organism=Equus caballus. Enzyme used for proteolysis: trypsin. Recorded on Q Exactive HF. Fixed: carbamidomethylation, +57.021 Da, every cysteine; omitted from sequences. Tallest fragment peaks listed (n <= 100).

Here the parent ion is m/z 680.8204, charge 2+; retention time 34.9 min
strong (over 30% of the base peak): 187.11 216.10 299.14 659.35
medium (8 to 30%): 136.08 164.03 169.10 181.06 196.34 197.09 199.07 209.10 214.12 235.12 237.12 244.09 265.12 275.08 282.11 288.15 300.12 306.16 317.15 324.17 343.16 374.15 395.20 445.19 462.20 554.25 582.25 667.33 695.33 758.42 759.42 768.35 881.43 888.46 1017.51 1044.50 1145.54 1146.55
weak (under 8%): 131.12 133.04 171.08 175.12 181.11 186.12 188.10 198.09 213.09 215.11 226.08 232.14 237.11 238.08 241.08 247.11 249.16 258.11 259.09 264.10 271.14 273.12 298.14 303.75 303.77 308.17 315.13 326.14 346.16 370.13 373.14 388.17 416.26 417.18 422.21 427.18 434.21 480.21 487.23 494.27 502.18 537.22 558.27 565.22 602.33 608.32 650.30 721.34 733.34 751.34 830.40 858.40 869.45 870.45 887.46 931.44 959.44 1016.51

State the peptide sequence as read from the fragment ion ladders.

Precursor m/z = 680.8204, charge = 2+, neutral mass = 1359.626 Da.

For the y series, read from the C-terminus and start from water plus a proton (19.018):
y2 187.11: +168.09 = a gap, perhaps A + P
y3 324.17: +137.06 = H
y4 395.20: +71.03 = A
y5 494.27: +99.07 = V
y6 608.32: +114.05 = N
y7 768.35: +160.03 = C(+57.02)
y8 881.43: +113.08 = L/I
y9 1044.50: +163.07 = Y
y10 1145.54: +101.04 = T
Step from the final y ion to the whole peptide (MH+): 215.09 = a gap, perhaps N + T, or Q + S

Take a proton (1.007) as the start and read the b series from the N-terminus:
b2 216.10: +215.09 = a gap, perhaps N + T, or Q + S
b3 317.15: +101.05 = T
b4 480.21: +163.06 = Y

Together the steps give [215.09 Da]TYLCNVAH[168.09 Da], with each open stretch written as its mass. L stands for leucine or isoleucine, which have the same mass.

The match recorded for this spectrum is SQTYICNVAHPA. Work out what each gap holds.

215.09 Da is SQ, whose residues add up to 215.091.
168.09 Da is PA, whose residues add up to 168.090.
Its calculated mass is 1359.624 Da, and the precursor gives 1359.626.

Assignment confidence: high
Identified fragments:
  133.04 imm C(cam)
  136.08 imm Y
  169.10 y2-H2O
  187.11 y2
  188.10 a2
  198.09 b2-H2O
  199.07 b2-NH3
  216.10 b2
  299.14 b3-H2O
  300.12 b3-NH3
  306.16 y3-H2O
  308.17 int VAH
  317.15 b3
  324.17 y3
  374.15 int CNV
  388.17 int ICN
  395.20 y4
  422.21 int NVAH
  445.19 int CNVA
  462.20 b4-H2O
  480.21 b4
  487.23 int ICNV
  494.27 y5
  608.32 y6
  768.35 y7
  881.43 y8
  1044.50 y9
  1145.54 y10